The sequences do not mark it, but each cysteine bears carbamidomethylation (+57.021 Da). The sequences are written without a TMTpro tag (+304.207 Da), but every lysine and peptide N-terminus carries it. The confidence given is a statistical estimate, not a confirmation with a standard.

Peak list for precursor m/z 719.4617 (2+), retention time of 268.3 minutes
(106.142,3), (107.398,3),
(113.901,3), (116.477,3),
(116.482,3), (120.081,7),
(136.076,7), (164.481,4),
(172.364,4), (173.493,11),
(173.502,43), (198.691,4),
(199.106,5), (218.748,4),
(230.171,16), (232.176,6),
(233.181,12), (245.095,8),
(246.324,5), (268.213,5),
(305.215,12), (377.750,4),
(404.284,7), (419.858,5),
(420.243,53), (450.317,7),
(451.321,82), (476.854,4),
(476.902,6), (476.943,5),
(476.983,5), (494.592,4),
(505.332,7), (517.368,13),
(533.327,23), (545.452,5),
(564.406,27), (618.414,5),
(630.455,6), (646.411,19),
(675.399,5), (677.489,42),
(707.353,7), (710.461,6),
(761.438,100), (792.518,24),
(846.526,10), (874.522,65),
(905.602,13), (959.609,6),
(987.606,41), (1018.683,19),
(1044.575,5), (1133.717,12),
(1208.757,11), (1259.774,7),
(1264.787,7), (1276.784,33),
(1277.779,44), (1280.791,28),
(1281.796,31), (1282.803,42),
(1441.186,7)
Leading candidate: DIIDIIK
Match probability: 40%
Runners-up: DLLDLIK (confidence 40%); DLLDIIK (confidence 10%); DILDLLK (confidence 10%)
The sequence fits with Ile and with Leu.
Neutral mass: 1436.909 Da
Peak annotations, assuming the first:
451.321: y1 +K
564.406: y2 +I
677.489: y3 +I
792.518: y4 +D
905.602: y5 +I
1018.683: y6 +I
420.243: b1 +D
533.327: b2 +I
646.411: b3 +I
761.438: b4 +D
874.522: b5 +I
987.606: b6 +I
505.332: a2
618.414: a3
846.526: a5
959.609: a6
710.461: precursor-H2O 2+
305.215: tag ion

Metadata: Organism: Mus musculus. Protease used: trypsin. Fragment spectra were generated by HCD and measured on Orbitrap Fusion.